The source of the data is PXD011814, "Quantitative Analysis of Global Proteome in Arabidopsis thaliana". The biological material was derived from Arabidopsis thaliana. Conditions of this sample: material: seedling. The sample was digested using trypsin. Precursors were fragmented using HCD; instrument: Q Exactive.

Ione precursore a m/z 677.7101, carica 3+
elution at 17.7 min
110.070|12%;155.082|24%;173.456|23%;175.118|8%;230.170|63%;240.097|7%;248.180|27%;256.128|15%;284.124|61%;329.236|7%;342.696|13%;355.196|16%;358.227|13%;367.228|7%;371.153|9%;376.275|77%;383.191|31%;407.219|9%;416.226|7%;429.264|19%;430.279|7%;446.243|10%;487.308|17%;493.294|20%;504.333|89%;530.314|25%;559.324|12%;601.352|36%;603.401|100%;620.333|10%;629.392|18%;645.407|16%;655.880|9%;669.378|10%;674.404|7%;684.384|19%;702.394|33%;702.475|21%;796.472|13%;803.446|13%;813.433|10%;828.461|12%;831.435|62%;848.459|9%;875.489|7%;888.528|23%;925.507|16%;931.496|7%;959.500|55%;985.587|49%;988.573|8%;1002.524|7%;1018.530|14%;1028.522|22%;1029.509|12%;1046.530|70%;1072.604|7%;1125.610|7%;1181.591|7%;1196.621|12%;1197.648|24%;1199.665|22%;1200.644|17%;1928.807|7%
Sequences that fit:
- (+229.16)-QATATEQSPGEVVQK(+229.16) - 99%
Mods: a TMT 6/10/11-plex tag on the N-terminus and a TMT 6/10/11-plex tag on K15
Chemical formula: C81[13C]8H149N21[15N]2O30
Theoretical neutral mass: 2030.1050 Da
Precursor error: +1.7 ppm
Explained intensity: 71%
Cleavages seen: 13 of 14
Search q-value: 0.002
Cleavage: one end was not made by the enzyme
Peak labels: 155.08 is internal PG; 230.17 is intact tag; 284.12 is internal PGE; 358.23 is b(1); 371.15 is internal SPGE; 376.28 is y(1); 383.19 is internal PGEV; 429.26 is b(2); 487.31 is y(2)-NH3; 493.29 is y(7) 2+; 504.33 is y(2); 530.31 is b(3); 601.35 is b(4); 603.40 is y(3); 674.40 is a(5); 684.38 is b(5)-H2O; 702.39 is b(5); 702.48 is y(4); 803.45 is a(6); 813.43 is b(6)-H2O; 831.44 is b(6); 888.53 is y(6); 931.50 is a(7); 959.50 is b(7); 985.59 is y(7); 1018.53 is a(8); 1028.52 is b(8)-H2O; 1029.51 is b(8)-NH3; 1046.53 is b(8); 1072.60 is y(8)